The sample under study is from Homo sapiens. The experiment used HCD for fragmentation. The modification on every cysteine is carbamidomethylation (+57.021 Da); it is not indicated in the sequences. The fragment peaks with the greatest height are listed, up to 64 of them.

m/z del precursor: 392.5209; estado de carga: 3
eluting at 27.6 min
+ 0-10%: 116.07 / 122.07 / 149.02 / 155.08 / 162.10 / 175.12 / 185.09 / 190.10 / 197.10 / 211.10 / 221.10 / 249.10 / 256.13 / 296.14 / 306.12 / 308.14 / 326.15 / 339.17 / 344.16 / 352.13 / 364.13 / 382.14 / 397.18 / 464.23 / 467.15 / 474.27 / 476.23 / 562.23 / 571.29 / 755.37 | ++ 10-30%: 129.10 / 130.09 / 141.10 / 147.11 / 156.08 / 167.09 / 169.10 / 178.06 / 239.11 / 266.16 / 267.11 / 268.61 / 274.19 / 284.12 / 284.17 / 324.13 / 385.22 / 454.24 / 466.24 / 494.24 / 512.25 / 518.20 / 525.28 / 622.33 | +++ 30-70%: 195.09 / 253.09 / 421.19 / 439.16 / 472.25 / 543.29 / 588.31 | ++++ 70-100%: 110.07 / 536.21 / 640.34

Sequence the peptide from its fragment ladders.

Since the precursor at m/z 392.5209 has charge 3+, its neutral mass is 1174.541 Da.

y-ion ladder, read starting at the C-terminus, from H2O plus a proton (19.018):
y1 147.11: +128.09 = K
y2 284.17: +137.06 = H
y3 385.22: +101.05 = T
y4 472.25: +87.03 = S
y5 543.29: +71.04 = A
y6 640.34: +97.05 = P
y7 755.37: +115.03 = D
Step from the final y ion to the whole peptide (MH+): 420.18 = residues left unassigned

b series | from N-terminus | start H+ (1.007):
b2 155.08: +154.07 = a mass that would fit G + P
b3 284.12: +129.04 = E
b4 421.19: +137.07 = H
b5 536.21: +115.02 = D

Sequence with mass gaps: [154.07]EHDPASTHK.

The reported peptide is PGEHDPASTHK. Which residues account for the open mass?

154.07 Da is PG, whose residues add up to 154.074.
Peptide mass: 1174.537 Da (calculated).

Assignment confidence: high, 99%
Assigned peaks:
H immonium 110.07
y1-H2O 129.10
y1-NH3 130.09
internal PA-CO 141.10
y1 147.11
b2 155.08
internal PA 169.10
b4(2+) 211.10
internal TH-H2O 221.10
internal TH 239.11
internal EH-H2O 249.10
internal HD 253.09
a3 256.13
y2-H2O 266.16
internal EH 267.11
b5(2+) 268.61
b3 284.12
y2 284.17
internal GEH-H2O 306.12
internal STH-H2O 308.14
internal GEH 324.13
internal STH 326.15
internal EHD-H2O 364.13
internal EHD 382.14
y3 385.22
internal ASTH 397.18
b4 421.19
internal GEHD 439.16
y4-H2O 454.24
y4 472.25
internal PASTH 494.24
b5-H2O 518.20
y5-H2O 525.28
b5 536.21
y5 543.29
y6-H2O 622.33
y6 640.34
y7 755.37